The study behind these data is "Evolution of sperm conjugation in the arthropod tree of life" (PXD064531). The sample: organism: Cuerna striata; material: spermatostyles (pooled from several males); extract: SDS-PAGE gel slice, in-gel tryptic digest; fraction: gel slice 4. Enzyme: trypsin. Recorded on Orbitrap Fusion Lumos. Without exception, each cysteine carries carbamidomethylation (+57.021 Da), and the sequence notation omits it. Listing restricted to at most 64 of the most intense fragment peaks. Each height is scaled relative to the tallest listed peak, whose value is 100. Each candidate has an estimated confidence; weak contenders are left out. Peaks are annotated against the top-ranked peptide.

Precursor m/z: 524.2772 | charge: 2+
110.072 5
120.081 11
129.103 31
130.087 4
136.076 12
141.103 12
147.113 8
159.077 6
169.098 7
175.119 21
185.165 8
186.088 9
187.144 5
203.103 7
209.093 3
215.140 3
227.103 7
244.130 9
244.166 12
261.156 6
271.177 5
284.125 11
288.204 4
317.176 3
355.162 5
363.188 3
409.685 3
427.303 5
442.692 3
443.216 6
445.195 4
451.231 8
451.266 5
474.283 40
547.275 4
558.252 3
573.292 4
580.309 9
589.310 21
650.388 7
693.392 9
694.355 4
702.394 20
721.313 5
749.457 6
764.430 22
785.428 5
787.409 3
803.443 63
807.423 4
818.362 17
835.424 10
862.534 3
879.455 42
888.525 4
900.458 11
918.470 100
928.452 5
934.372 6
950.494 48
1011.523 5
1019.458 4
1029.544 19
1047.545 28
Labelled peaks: 175.12: y1 +R, 288.20: y2 +I, 451.27: y3 +Y, 580.31: y4 +E, 693.39: y5 +L, 764.43: y6 +A, 879.46: y7 +D, 950.49: y8 +A, 169.10: b2 +PA, 284.13: b3 +D, 355.16: b4 +A, 271.18: y2-NH3, 141.10: a2, 1047.55: prec, 136.08: imm(Y)
ID: PADALEYIR, 99%
Elemental formula: C47H74N12O15
Theoretical neutral mass: 1046.5397 Da
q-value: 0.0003
Source protein: c-Myc-binding protein (g.16674, A0A1B6GYV9)
Location: 41-49
Observed mass: 1046.540 Da